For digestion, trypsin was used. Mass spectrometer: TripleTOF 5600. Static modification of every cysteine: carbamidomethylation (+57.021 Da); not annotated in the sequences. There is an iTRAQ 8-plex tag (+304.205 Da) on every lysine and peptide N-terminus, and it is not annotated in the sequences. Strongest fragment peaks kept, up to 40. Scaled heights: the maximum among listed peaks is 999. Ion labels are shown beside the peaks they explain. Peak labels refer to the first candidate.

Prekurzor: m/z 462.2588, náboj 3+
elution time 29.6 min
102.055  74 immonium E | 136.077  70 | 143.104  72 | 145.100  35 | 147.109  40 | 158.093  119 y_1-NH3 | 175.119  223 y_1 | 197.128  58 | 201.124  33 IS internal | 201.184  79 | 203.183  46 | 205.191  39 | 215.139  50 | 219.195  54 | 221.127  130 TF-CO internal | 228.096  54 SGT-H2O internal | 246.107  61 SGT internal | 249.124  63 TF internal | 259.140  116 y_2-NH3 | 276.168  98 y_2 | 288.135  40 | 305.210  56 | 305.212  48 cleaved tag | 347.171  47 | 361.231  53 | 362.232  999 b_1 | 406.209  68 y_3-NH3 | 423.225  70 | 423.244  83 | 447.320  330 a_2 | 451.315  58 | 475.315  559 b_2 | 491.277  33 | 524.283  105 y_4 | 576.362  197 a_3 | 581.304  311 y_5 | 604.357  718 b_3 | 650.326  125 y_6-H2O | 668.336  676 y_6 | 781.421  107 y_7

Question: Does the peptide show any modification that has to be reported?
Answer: No.

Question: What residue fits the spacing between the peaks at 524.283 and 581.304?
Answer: It works out to 57.021, which fits glycine (G) (residue mass 57.021).

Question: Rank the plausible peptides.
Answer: GLEISGTFTR (very strong, 99%)